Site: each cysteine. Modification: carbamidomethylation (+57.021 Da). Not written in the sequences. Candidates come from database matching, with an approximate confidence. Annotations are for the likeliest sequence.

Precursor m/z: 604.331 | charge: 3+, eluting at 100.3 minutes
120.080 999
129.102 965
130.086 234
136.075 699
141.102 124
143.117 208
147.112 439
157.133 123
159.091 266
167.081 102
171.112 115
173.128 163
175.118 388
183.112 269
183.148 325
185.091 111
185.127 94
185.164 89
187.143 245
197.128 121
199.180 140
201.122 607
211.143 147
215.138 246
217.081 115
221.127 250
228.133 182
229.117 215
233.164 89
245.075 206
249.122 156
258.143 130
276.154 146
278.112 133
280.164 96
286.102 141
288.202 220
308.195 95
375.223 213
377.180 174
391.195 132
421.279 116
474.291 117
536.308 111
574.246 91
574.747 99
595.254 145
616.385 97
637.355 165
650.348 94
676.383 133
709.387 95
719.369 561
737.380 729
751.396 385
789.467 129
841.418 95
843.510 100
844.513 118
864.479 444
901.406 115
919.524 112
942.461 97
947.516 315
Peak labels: 129.102 [y1-H2O] | 737.380 [b8] | 136.075 [Imm-Y] | 719.369 [b8-H2O] | 864.479 [y7] | 147.112 [y1] | 751.396 [y6] | 947.516 [b10] | 130.086 [y1-NH3] | 375.223 [y3] | 377.180 [int. NYV] | 637.355 [y5] | 276.154 [y2] | 391.195 [int. INY] | 258.143 [y2-H2O] | 474.291 [y4] | 421.279 [b4] | 919.524 [a10] | 536.308 [b5] | 308.195 [b3] | 709.387 [a8] | 650.348 [b7]
Sequences that fit: {"PPIIDGGSPIINYVVEK": "very high"}
Modifications: none; Explained intensity: 45%; Cleavages seen: 12 of 16; Taxon: Mus musculus; Measured neutral mass: 1809.971 Da; Peptide ends: one end was not made by the enzyme; Residues the ladder does not order: P1-I3, P9-I10

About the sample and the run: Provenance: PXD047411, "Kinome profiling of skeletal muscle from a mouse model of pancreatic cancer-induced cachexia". This sample is of Mus musculus origin. Sample conditions: strain: C57BL/6J; material: quadriceps muscle; extract: multiplexed kinase inhibitor bead enrichment. Protein digestion was performed with trypsin. Fragment spectra were generated by HCD and measured on Q Exactive HF.